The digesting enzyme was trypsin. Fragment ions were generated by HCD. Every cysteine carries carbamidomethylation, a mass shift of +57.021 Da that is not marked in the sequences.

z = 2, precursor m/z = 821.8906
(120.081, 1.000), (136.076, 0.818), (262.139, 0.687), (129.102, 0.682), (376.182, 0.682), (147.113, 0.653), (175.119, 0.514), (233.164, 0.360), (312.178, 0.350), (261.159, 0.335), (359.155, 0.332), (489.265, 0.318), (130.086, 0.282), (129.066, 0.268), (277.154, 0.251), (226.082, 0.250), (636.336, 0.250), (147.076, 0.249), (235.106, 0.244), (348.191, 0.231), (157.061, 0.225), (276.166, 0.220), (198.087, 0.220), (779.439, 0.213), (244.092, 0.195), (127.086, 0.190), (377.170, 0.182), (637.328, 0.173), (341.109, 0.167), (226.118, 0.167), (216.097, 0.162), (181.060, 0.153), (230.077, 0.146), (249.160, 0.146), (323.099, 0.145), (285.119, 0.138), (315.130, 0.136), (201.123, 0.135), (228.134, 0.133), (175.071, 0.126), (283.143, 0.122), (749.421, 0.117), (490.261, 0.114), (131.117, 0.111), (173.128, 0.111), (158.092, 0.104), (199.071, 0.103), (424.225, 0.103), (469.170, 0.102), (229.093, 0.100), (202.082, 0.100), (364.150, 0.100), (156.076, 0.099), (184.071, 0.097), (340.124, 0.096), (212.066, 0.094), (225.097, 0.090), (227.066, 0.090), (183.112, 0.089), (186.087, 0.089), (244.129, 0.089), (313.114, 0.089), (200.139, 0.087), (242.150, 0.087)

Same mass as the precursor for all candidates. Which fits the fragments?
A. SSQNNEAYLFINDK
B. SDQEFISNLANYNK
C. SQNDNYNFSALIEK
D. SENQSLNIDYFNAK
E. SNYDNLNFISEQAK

Pick A, SSQNNEAYLFINDK. Matched b and y ion counts: 7 for A, 3 for B, 2 for C, 1 for D and 2 for E.

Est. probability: 0.99
Fragment matches: 147.113 [y1 +K], 262.139 [y2 +D], 376.182 [y3 +N], 489.265 [y4 +I], 636.336 [y5 +F], 749.421 [y6 +L], 175.071 [b2 +SS], 129.102 [y1-H2O], 130.086 [y1-NH3], 244.129 [y2-H2O], 359.155 [y3-NH3], 157.061 [b2-H2O], 285.119 [b3-H2O], 147.076 [a2], 198.087 [internal SQ-H2O], 200.139 [internal IN-CO], 202.082 [internal ND-CO], 216.097 [internal SQ], 226.082 [internal NE-H2O], 228.134 [internal IN], 229.093 [internal NN], 230.077 [internal ND], 233.164 [internal LF-CO], 235.106 [internal AY], 244.092 [internal NE], 249.160 [internal YL-CO], 261.159 [internal LF], 277.154 [internal YL], 315.130 [internal NEA], 348.191 [internal AYL], 364.150 [internal EAY], 424.225 [internal YLF], 120.081 [Imm-F], 136.076 [Imm-Y]